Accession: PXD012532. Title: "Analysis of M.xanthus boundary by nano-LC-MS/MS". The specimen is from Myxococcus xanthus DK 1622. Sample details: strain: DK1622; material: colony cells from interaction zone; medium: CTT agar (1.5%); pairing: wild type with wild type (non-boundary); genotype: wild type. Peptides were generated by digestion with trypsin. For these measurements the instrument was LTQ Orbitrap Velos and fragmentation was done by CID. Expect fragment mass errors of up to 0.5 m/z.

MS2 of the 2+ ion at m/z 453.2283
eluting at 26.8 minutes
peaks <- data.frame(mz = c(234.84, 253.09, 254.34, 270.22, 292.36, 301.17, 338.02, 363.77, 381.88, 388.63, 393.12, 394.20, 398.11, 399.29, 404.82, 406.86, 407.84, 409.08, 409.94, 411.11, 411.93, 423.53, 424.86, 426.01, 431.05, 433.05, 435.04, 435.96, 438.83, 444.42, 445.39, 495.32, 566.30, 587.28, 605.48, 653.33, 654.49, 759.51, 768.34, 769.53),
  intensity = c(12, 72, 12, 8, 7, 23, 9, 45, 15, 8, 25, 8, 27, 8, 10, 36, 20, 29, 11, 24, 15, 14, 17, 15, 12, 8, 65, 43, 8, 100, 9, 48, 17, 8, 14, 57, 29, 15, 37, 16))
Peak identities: y3 at 301.17; y4 at 398.11; y5 at 495.32; y6 at 566.30; y7 at 653.33; y8 at 768.34; b2 at 253.09; b4 at 411.11; b4-18 at 393.12; b6-18 at 587.28; p-18^2 at 444.42; b4-18 M+1 at 394.20; y4 M+1 at 399.29; y7 M+1 at 654.49; y8 M+1 at 769.53
Peptide call: HDSAPPPGK
Conf.: 99%
PTMs: none
Molecular formula: C39H60N12O13
Precursor mass error: +1.9 ppm
Protein match: DUF481 domain-containing protein (MXAN_6090, Q1CZE8)
Location: 307-315
Measured neutral mass: 904.442 Da